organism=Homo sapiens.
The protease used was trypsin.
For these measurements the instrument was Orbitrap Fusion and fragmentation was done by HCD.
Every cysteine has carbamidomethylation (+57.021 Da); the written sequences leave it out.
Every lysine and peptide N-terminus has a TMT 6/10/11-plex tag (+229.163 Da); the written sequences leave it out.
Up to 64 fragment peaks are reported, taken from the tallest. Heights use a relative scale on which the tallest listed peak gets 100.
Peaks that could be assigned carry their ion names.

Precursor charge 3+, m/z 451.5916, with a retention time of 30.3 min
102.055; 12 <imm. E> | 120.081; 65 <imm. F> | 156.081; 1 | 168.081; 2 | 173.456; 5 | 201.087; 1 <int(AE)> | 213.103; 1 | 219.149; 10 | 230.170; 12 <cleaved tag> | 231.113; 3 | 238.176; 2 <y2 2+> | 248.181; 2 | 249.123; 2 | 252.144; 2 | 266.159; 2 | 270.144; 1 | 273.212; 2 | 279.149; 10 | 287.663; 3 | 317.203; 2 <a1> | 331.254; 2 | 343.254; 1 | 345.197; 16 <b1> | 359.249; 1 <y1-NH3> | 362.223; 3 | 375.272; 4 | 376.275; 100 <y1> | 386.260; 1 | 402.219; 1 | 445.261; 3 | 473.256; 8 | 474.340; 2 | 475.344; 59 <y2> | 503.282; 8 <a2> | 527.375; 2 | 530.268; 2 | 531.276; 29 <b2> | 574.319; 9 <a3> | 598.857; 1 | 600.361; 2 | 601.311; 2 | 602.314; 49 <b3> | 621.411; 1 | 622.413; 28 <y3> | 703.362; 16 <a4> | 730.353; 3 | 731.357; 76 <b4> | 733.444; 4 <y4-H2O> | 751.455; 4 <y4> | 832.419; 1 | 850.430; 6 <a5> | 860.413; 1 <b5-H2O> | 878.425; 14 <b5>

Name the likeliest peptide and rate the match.
DWAEFVK
Conf.: near certain